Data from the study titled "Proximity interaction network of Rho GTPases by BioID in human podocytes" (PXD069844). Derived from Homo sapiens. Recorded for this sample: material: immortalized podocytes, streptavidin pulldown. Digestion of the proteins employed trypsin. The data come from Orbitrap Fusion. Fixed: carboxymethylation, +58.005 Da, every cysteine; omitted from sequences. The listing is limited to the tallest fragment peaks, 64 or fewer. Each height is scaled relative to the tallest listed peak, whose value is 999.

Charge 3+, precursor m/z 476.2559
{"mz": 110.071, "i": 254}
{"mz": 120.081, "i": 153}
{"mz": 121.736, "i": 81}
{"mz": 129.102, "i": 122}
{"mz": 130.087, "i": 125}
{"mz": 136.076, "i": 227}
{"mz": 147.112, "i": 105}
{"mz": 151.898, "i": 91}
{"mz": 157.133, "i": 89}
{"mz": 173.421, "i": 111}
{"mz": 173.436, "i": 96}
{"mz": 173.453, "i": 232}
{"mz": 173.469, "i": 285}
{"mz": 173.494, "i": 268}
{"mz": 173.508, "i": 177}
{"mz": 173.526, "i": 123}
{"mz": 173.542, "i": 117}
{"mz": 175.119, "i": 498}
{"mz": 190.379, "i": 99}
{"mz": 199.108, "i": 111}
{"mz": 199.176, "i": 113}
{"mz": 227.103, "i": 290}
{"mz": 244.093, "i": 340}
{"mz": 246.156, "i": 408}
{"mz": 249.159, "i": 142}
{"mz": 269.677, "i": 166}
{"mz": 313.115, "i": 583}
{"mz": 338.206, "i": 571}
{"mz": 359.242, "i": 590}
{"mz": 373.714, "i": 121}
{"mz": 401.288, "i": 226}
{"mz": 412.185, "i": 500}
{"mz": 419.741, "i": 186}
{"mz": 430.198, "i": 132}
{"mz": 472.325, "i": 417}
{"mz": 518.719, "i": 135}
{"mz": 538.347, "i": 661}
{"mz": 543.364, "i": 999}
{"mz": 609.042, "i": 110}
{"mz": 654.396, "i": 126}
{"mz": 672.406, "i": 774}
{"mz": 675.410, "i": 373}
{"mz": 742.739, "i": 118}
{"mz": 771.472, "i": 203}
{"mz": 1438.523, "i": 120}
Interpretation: NESVPEVEALLAR
Estimated confidence: 99%
PTMs: none; Precursor error: -0.3 ppm; Matched intensity: 51%; Bonds covered: 9 of 12; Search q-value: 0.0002; Protein: Protein diaphanous homolog 3 (DIAPH3, Q9NSV4); Location: 1177-1189; Protein's organism: Homo sapiens
Annotation:
| m/z | ion |
|---|---|
| 543.364 | y(5) |
| 672.406 | y(6) |
| 359.242 | y(3) |
| 313.115 | b(3)-H2O |
| 412.185 | b(4)-H2O |
| 175.119 | y(1) |
| 472.325 | y(4) |
| 246.156 | y(2) |
| 244.093 | b(2) |
| 227.103 | int. PE |
| 771.472 | y(7) |
| 430.198 | b(4) |
| 654.396 | y(6)-H2O |
| 199.108 | int. PE-CO |